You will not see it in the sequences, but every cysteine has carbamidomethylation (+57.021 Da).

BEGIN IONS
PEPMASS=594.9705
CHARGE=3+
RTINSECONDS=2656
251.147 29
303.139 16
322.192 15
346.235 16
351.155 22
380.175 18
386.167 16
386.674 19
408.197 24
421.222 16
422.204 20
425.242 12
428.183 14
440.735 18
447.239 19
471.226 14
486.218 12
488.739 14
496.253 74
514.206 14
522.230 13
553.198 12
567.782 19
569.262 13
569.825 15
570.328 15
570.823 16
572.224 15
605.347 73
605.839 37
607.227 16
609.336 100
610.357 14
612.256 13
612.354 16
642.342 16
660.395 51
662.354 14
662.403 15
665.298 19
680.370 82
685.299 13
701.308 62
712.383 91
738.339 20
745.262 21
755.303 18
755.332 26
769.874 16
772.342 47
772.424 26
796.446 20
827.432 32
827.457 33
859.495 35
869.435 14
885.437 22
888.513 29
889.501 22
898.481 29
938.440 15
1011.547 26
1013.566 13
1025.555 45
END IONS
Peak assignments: 496.253: y4, 609.336: y5, 680.370: y6, 827.432: y7, 898.481: y8, 1011.547: y9, 701.308: b7, 772.342: b8, 885.437: b9, 421.222: y3-H2O, 422.204: y3-NH3, 662.354: y6-H2O, 440.735: y8-H2O++, 612.256: b6-H2O, 755.332: b8-NH3, 938.440: b10-H2O, 386.167: GEQA internal
Match: SLDGEQAALAFALGTYR
P(correct): 90%
Modifications: none | Monoisotopic mass: 1781.8948 Da | Bonds covered: 7 of 16 | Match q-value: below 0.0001 | From protein: Leucyl aminopeptidase (CCNA_03032, A0A0H3CDR6) | Neutral mass: 1781.890 Da | Stretches of unproven order: S1-A7, G14-R17

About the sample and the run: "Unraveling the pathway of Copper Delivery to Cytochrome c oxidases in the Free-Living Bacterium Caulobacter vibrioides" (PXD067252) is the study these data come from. The sample analysed here came from Caulobacter vibrioides NA1000. The sample: strain: NA1000; material: whole cells. For digestion, trypsin was used. Analysis was carried out on timsTOF Pro.